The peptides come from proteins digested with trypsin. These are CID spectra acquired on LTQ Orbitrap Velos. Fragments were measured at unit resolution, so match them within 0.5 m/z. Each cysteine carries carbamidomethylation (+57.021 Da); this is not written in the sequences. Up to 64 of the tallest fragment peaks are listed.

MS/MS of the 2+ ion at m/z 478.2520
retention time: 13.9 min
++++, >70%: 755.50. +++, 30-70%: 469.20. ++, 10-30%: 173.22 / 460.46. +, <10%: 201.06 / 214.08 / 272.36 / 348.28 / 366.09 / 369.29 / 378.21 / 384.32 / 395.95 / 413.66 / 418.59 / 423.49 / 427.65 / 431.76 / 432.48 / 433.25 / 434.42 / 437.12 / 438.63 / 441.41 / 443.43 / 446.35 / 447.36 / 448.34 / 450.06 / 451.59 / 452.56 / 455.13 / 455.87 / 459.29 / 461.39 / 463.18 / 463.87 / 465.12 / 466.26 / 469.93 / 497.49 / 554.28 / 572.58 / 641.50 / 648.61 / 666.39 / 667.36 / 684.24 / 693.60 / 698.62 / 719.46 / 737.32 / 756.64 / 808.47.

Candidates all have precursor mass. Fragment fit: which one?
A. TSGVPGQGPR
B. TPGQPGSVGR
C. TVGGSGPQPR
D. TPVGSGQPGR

TVGGSGPQPR, option C. Compare the matched b and y ions: 4 for A, 4 for B, 11 for C and 1 for D.

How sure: almost certain, 99%
Explained peaks:
  755.50 y8
  469.20 parent-H2O²⁺
  173.22 a2
  201.06 b2
  554.28 y5
  497.49 y4
  272.36 y2
  666.39 b8-H2O
  698.62 y7
  441.41 b6-H2O
  459.29 b6
  641.50 y6
  684.24 b8
  384.32 b5-H2O
  756.64 y8+i